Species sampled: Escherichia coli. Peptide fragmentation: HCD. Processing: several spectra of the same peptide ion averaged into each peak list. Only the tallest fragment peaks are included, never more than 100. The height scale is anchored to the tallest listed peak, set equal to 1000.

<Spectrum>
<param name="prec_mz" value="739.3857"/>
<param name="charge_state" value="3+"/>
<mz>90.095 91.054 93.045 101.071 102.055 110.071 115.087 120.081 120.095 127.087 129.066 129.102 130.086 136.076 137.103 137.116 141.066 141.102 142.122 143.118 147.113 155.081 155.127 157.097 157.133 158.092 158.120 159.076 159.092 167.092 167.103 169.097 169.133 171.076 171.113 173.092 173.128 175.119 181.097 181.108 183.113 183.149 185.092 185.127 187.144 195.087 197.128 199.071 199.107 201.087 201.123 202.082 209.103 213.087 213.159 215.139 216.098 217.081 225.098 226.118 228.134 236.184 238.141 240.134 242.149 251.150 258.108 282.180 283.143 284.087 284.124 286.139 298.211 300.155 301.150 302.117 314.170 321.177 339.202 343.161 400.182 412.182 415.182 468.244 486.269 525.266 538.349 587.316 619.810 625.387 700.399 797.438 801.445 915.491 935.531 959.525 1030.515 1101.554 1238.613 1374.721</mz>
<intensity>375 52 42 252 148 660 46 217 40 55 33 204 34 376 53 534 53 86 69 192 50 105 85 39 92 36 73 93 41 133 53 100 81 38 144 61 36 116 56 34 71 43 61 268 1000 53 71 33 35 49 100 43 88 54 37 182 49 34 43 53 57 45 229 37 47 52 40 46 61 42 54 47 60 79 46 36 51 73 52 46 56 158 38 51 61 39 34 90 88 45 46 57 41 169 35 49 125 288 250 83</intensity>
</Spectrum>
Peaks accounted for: y1 (185.127), y2 (282.180), y3 (339.202), y4 (486.269), y5 (587.316), y6 (700.399), y7 (801.445), y8 (915.491), y9 (1030.515), y10 (1101.554), y11 (1238.613), y11++ (619.810), y12 (1374.721), b2 (215.139), b2-H2O (197.128), a2 (187.144), int(DAV) (286.139), int(AVE) (300.155), int(LND) (343.161), int(NDAV) (400.182), int(DAVE) (415.182), immonium E (102.055), immonium H (110.071), immonium F (120.081)
Best match: TLNDAVEVK(+8)HADNTLTFGPR(+10) (0.99)
Share of listed intensity explained: 40%
Cleavages seen: 13 of 19
Protein's organism: Escherichia coli
Residues whose order the peaks leave open: T1-L2, N3-V8